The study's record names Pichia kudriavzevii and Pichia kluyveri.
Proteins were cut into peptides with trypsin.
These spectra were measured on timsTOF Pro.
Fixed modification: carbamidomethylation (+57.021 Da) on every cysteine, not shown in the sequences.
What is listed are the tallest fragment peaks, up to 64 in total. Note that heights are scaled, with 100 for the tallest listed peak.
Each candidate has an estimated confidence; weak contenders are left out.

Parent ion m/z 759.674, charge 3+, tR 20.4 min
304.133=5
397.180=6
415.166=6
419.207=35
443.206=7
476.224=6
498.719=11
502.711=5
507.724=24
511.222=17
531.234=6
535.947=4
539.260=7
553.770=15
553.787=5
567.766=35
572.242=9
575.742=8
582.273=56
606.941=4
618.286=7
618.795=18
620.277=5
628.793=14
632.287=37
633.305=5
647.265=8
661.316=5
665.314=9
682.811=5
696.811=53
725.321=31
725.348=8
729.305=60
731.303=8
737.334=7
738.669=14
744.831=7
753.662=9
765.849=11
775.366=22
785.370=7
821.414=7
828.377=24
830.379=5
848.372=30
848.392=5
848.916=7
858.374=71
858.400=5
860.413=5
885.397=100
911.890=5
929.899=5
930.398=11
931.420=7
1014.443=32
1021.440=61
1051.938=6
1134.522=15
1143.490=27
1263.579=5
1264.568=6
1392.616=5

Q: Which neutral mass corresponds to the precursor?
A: Take the m/z, subtract 1.00728, multiply what remains by 3, and you get 2276.000 Da.

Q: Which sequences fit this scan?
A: GDGAHSSFVYLEEGVM(ox)YPM(ox)R, 98%

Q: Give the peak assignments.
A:
y7	885.397
b9	858.374
b10	1021.440
y5	729.305
y4	582.273
b13++	696.811
b12++	632.287
y3	419.207
b11++	567.766
y8	1014.443
b14++	725.321
b16++	848.372
y9	1143.490
y6	828.377
y8++	507.724
b10++	511.222
b11	1134.522
y10++	628.793
b15-H2O++	765.849
y8-H2O++	498.719
y9++	572.242
y5-CH4SO	665.314
precursor-H2O+++	753.662
y7++	443.206
b19++	1051.938
internal GVM(ox)	304.133
b12	1263.579
y15-NH3++	911.890
a9	830.379
y10-NH3++	620.277
b13	1392.616
b17++	929.899

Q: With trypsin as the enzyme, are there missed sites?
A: No site was missed.

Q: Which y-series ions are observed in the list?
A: y3, y4, y5, y6, y7, y8, y9 and y10.